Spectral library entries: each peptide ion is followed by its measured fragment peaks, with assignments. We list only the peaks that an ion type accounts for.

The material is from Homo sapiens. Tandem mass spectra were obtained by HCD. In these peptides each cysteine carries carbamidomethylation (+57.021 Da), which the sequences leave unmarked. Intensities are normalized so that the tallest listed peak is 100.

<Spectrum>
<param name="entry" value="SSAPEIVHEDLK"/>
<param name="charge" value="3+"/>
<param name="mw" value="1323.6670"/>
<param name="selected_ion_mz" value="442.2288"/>
<mass_to_charge>110.072 129.103 130.087 131.082 141.066 141.102 147.077 147.113 157.061 159.077 169.097 175.072 185.165 199.108 213.160 227.103 228.098 237.135 242.187 243.168 246.109 249.099 260.197 267.110 298.140 340.187 350.220 360.529 364.125 366.178 375.224 382.136 439.256 479.263 481.205 482.761 486.256 491.767 495.221 504.268 540.291 575.810 576.313 619.332 623.316 641.326 740.395 853.480 964.517 982.522 1079.572</mass_to_charge>
<rel_int>5 35 11 4 1 8 36 22 50 2 8 29 4 17 2 41 45 3 13 2 2 2 100 3 8 17 1 1 5 2 7 17 6 2 8 2 2 2 4 10 27 10 14 2 3 26 24 25 2 9 3</rel_int>
<ann>"immonium H" "y1-H2O" "y1-NH3" "int SA-CO" "int SA-H2O" "int AP-CO" "a2" "y1" "b2-H2O" "int SA" "int AP" "b2" "int IV-CO" "int PE-CO" "int IV" "int PE" "b3-H2O" "int VH" "y2-H2O" "y2-NH3" "b3" "int HE-H2O" "y2" "int HE" "int APE" "int PEI" "int IVH" "y9^3" "int HED-H2O" "int VHE" "y3" "int HED" "int PEIV" "int EIVH" "int VHED" "y8-H2O^2" "y4-H2O" "y8^2" "int HEDL" "y4" "y9^2" "y10^2" "int PEIVH" "y11^2" "y5-H2O" "y5" "y6" "y7" "y8-H2O" "y8" "y9"</ann>
</Spectrum>
Confidence: confident

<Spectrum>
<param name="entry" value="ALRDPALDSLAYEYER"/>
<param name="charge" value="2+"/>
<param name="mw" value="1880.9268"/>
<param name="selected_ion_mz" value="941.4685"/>
<mass_to_charge>112.087 136.076 157.133 158.092 169.097 175.119 185.128 287.136 293.114 304.160 341.229 397.207 439.232 450.198 456.256 467.224 470.245 517.786 596.269 624.347 737.427 759.329 830.365 840.892 852.455 943.456 1030.484 1123.609 1145.510 1415.718 1426.683 1541.711 1707.829</mass_to_charge>
<rel_int>10 20 16 7 4 56 13 8 9 4 19 4 8 9 100 25 7 3 3 3 4 7 11 4 69 16 70 9 12 14 65 9 17</rel_int>
<ann>"immonium R-NH3" "immonium Y" "a2" "y1-NH3" "int PA" "y1" "b2" "y2-NH3" "int YE" "y2" "b3" "int DPAL" "b4-NH3" "y3-NH3" "b4" "y3" "b9^2" "b10-H2O^2" "y4" "b6" "b7" "y5" "y6" "y14-NH3^2" "b8" "y7" "y8" "b11" "y9" "b13" "y12" "y13" "b15"</ann>
</Spectrum>
Confidence: confident

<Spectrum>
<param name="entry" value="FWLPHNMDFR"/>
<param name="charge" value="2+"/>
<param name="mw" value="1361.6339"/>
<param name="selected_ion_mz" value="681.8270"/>
<mass_to_charge>110.072 120.081 158.093 159.092 175.119 183.150 207.126 211.145 235.120 252.111 305.162 306.161 322.188 334.156 349.163 410.183 437.215 447.244 449.705 458.710 480.203 498.178 515.255 568.255 595.231 665.270 819.362 899.385 916.412 1029.496 1041.459</mass_to_charge>
<rel_int>9 19 2 6 11 2 3 2 14 3 3 32 70 62 1 17 2 3 2 25 2 8 5 5 15 2 11 5 100 14 3</rel_int>
<ann>"immonium H" "immonium F" "y1-NH3" "immonium W" "y1" "int LP-CO" "int PH-CO" "int LP" "int PH" "int HN" "y2-NH3" "a2" "y2" "b2" "int PHN" "y6^2" "y3" "b3" "y7-H2O^2" "y7^2" "int PHNM" "int HNMD" "y8^2" "y4" "int PHNMD" "y5-NH3" "y6" "y7-NH3" "y7" "y8" "b8"</ann>
</Spectrum>
Confidence: confident